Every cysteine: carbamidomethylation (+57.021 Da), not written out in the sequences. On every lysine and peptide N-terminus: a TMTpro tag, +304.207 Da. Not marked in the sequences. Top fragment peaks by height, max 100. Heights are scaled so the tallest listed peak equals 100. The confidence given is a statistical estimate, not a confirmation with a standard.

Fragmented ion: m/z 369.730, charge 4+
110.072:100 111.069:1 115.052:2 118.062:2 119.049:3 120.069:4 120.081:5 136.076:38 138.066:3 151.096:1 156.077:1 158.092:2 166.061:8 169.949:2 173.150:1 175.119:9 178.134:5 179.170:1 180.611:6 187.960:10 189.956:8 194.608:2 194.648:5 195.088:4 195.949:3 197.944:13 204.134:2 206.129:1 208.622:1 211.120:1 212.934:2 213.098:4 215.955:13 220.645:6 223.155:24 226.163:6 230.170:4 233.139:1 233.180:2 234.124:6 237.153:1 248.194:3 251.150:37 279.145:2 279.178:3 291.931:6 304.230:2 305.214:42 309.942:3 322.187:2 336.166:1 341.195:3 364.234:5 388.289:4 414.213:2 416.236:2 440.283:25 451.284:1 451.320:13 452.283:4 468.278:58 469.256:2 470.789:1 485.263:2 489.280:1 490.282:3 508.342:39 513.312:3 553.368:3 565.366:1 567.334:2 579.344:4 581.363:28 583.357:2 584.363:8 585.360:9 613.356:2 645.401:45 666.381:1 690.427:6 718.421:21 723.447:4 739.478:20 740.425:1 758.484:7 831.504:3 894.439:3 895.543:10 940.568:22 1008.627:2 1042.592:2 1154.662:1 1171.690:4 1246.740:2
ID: YLHLHGK
Conf.: 99%
Mods: only the fixed ones
Elemental formula: C57[13C]14H112N14[15N]4O15
Matched intensity: 65%
Backbone bonds with an ion: 6 of 6
Protein match: Valine--tRNA ligase, mitochondrial (VARS2, A0A9F2R8P9)
Species: Python bivittatus
Observed mass: 1474.891 Da
Peak assignments: {"110.072": "imm. H", "136.076": "imm. Y", "195.088": "HG internal", "223.155": "LH-CO internal", "226.163": "y1++", "251.150": "LH internal", "305.214": "intact tag", "364.234": "LHL internal", "440.283": "a1+", "451.320": "y1+", "468.278": "b1+", "508.342": "y2+", "553.368": "a2+", "581.363": "b2+", "645.401": "y3+", "690.427": "a3+", "718.421": "b3+", "758.484": "y4+", "831.504": "b4+", "895.543": "y5+", "1008.627": "y6+"}

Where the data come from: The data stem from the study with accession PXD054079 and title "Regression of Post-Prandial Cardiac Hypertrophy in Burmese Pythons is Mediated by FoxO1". Species of origin: Python bivittatus. Recorded for this sample: material: heart ventricle tissue; mixed: pooled feeding timepoints (TMT multiplex). Proteins were digested with trypsin. Instrument of acquisition: Q Exactive HF-X. These are deconvoluted peaks, so an ion of higher charge, the precursor included, can appear at its 1+ m/z.